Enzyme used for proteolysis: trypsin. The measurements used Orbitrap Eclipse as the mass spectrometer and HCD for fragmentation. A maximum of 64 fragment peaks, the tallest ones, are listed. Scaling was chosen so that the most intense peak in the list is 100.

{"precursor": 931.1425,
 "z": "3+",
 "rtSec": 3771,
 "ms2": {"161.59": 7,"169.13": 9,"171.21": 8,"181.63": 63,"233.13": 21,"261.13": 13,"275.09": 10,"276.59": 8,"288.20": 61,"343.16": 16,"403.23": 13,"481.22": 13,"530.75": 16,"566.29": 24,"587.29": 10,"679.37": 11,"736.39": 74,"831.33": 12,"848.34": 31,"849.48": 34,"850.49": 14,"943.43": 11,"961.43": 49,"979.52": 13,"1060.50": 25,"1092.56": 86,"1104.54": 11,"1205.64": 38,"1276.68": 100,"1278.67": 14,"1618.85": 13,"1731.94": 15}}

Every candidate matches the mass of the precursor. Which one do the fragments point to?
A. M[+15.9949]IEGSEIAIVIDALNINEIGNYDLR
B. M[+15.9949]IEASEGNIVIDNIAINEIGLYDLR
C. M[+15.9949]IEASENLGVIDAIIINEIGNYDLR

The answer is M[+15.9949]IEASEGNIVIDNIAINEIGLYDLR, option B. b and y ions with a match: 4 for A, 15 for B and 8 for C.

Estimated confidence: near certain, 99%
Peak annotations:
y11 1276.68
y9 1092.56
y6 736.39
y2 288.20
b9 961.43
y10 1205.64
y7 849.48
b8 848.34
b10 1060.50
y4 566.29
a2 233.13
internal IDN 343.16
y15 1731.94
b2 261.13
y14 1618.85
y3 403.23
b8-17 831.33
y5 679.37
b9-18 943.43